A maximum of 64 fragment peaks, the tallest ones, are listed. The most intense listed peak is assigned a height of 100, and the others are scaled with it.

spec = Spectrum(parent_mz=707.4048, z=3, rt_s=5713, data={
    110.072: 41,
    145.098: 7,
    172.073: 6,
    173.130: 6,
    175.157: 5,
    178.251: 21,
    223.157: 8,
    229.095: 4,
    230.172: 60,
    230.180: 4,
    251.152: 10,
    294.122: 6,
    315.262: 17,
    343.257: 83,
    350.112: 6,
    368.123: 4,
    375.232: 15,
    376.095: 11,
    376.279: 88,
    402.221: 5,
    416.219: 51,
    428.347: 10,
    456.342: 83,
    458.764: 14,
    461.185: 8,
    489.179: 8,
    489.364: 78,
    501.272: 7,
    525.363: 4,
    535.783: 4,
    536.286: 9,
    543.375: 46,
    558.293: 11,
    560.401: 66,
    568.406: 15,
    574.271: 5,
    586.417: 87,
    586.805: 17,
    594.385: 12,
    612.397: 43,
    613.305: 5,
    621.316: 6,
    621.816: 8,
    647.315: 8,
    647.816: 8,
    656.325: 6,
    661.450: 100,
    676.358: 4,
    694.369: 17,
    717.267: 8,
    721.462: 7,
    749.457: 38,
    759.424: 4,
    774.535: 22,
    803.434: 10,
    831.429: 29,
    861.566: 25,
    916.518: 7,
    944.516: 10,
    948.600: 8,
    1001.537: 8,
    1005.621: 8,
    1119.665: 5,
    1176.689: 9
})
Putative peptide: [+229.1629]-LISC[+47.9847]HLGNGSSITAIK[+229.1629]
Match confidence: probable
Other candidates: none
Theoretical neutral mass: 2119.1713 Da
Cleavages seen: 15 of 15
Order not fixed by the main ion series: none
Peaks accounted for: y4 (661.45) | y1 (376.28) | b1 (343.26) | b2 (456.34) | y2 (489.36) | y3 (560.40) | intact tag (230.17) | b5^2 (416.22) | b3 (543.38) | Imm-H (110.07) | b5 (831.43) | y6 (861.57) | y5 (774.54) | b9^2 (586.81) | b4 (694.37) | a1 (315.26) | int SC[+47.9847]H (376.10) | b8^2 (558.29) | b6 (944.52) | a2 (428.35) | a5 (803.43) | int HL (251.15) | y10 (1176.69) | y8 (1005.62) | int HL-CO (223.16) | int ISC[+47.9847]H (489.18) | b10-H2O^2 isotope (621.82) | b7 (1001.54) | y7 (948.60) | a6 (916.52) | b7^2 (501.27) | b10-H2O^2 (621.32) | int GN (172.07) | y9 (1119.67) | b4-H2O (676.36) | b3-H2O (525.36) | int GNG (229.10)

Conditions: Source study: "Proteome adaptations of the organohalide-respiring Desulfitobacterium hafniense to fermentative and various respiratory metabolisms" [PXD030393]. The biological source of the sample is Desulfitobacterium hafniense DCB-2. Recorded for this sample: strain: DCB-2; material: cells; extract: OFF-Gel peptide fraction; fraction: 09. Proteins were proteolysed with trypsin. Instrument: Orbitrap Fusion Lumos, HCD.